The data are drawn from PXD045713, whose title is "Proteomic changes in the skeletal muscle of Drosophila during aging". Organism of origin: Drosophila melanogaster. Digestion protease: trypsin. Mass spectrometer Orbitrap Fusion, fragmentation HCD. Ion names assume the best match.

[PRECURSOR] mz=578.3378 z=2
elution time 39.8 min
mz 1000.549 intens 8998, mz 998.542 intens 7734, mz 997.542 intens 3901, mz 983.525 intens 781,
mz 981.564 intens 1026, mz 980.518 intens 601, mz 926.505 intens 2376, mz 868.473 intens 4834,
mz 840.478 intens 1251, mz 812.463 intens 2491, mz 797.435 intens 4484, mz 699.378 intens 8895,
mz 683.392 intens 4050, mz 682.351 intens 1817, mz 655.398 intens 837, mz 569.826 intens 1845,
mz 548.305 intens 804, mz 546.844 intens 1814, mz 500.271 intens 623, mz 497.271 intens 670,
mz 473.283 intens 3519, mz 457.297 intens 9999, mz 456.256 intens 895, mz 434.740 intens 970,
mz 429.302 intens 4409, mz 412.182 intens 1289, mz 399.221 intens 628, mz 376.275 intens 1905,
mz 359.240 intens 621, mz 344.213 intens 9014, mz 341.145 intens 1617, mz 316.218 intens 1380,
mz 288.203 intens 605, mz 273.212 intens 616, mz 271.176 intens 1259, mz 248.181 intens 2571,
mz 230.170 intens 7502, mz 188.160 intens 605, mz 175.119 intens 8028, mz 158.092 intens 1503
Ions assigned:
ion	m/z
y1-NH3	158.09
y1	175.12
whole tag	230.17
y2-NH3	271.18
y2	288.20
a1	316.22
internal PEN	341.15
b1	344.21
y3	359.24
internal PENA	412.18
a2	429.30
y4-NH3	456.26
b2	457.30
y4	473.28
parent-NH3++	569.83
a4	655.40
y6-NH3	682.35
b4	683.39
y6	699.38
b5	797.44
y7	812.46
a6	840.48
b6	868.47
b7	981.56
Peptide: (tmt)-NIPENALR
Chance of being right: 0.99
Chemical formula: C47[13C]4H87N14[15N]O15 | Theoretical neutral mass: 1154.6611 Da | Precursor error: -0.0 ppm | Intensity explained: 70% | Backbone bonds with an ion: 6 of 7 | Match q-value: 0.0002 | Precursor neutral mass: 1154.661 Da